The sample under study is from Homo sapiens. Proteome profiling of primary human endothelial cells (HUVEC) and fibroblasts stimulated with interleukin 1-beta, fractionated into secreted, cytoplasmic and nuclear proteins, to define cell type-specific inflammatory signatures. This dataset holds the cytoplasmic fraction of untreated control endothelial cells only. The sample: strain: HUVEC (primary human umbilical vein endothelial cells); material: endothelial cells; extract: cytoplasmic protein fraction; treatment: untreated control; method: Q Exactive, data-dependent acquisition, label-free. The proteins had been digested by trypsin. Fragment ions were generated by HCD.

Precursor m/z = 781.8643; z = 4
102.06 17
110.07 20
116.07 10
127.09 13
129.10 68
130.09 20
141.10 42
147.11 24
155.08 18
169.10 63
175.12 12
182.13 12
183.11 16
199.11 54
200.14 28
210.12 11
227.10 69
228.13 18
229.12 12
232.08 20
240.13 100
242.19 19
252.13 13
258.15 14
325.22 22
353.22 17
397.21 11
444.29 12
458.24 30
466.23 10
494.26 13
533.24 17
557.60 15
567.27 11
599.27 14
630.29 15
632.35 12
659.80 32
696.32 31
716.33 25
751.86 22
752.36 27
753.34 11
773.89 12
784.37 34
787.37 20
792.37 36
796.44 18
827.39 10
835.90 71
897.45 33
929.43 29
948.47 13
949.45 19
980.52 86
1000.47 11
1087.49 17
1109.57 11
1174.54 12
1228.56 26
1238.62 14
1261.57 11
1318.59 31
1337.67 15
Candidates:
1. KESMGPPGLESDPEPAALGSSSAHC[+57.0215]TNNGVK (0.99)
Formula: C128H206N38O49S2
Calculated monoisotopic mass: 3123.4237 Da
Mass error: +1.4 ppm
Matched intensity: 69%
Backbone bonds with an ion: 18 of 30
Protein: C-type lectin domain family 14 member A (CLEC14A, Q86T13)
Location: 435-465
Neutral mass: 3123.428 Da
Order not fixed by the main ion series: K1-E2, S3-G5, P7-G8, E10-D12, P13-E14, C25-V30
Ion assignments: Imm-E at 102.06, Imm-H at 110.07, int GP-CO at 127.09, y_1-H2O at 129.10, y_1-NH3 at 130.09, int PA-CO at 141.10, y_1 at 147.11, int GP at 155.08, int PA at 169.10, int PE-CO at 199.11, int PE at 227.10, b_2-H2O at 240.13, int GPP at 252.13, b_2 at 258.15, int PAAL at 353.22, int PGLE at 397.21, int PPGLE at 494.26, b_5 at 533.24, y_17(3+) at 557.60, int PGLESD at 599.27, b_6 at 630.29, y_13(2+) at 659.80, y_14(2+) at 716.33, y_15(2+) at 751.86, y_15(2+) iso1 at 752.36, b_8 at 784.37, y_16(2+) at 787.37, y_7 at 792.37, y_17-NH3(2+) at 827.39, y_17(2+) at 835.90, b_9 at 897.45, y_8 at 929.43, y_9 at 1000.47, y_10 at 1087.49, y_11 at 1174.54, b_12 at 1228.56, y_12 at 1261.57, y_13 at 1318.59